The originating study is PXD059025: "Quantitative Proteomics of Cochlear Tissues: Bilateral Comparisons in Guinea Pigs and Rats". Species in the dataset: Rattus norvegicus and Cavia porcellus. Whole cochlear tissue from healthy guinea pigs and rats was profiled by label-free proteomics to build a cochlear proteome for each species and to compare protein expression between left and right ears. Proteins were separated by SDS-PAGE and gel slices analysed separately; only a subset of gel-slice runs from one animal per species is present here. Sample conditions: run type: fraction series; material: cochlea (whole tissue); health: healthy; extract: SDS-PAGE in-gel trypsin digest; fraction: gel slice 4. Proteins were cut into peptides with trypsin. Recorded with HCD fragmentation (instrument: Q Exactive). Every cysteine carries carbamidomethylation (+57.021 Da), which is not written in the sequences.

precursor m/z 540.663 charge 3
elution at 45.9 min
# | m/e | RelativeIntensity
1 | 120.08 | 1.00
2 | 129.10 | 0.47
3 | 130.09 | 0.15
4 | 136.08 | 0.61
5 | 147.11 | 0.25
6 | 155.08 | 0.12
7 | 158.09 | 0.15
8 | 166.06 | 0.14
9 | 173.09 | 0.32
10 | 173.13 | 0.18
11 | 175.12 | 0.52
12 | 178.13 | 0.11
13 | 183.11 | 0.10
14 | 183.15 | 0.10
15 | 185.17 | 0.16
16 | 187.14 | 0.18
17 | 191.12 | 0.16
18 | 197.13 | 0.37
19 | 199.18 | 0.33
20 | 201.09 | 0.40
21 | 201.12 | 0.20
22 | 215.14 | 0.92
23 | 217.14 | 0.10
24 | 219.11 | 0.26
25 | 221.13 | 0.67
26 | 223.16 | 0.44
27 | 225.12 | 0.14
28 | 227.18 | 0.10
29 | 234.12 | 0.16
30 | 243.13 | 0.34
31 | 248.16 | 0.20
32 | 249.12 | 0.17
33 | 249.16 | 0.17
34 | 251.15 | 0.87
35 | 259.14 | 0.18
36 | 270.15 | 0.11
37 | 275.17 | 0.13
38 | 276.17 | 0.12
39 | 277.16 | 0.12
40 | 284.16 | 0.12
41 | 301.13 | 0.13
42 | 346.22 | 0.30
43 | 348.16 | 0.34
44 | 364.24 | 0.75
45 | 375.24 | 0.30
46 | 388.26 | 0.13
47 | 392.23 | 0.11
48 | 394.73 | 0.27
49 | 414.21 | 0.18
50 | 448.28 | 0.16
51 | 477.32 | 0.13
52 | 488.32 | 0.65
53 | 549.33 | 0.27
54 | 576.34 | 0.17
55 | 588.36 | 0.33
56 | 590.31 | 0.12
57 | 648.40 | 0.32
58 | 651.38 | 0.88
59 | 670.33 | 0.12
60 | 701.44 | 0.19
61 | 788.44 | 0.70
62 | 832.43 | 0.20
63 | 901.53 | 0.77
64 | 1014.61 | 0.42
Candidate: ELLLHLIHYLVTR [near certain]
Modifications: none; Bond coverage: 10 of 12; Taxon: Cavia porcellus; Observed mass: 1618.967 Da; Residues whose order the peaks leave open: E1-L2
Fragment annotation:
136.08 → immonium Y
158.09 → y1-NH3
175.12 → y1
215.14 → a2
225.12 → b2-H2O
243.13 → b2
259.14 → y2-NH3
276.17 → y2
364.24 → int(LLH)
375.24 → y3
394.73 → y6^2+
414.21 → int(IHY)
477.32 → int(LLLH)
488.32 → y4
576.34 → y9^2+
588.36 → b5-H2O
651.38 → y5
701.44 → b6-H2O
788.44 → y6
901.53 → y7
1014.61 → y8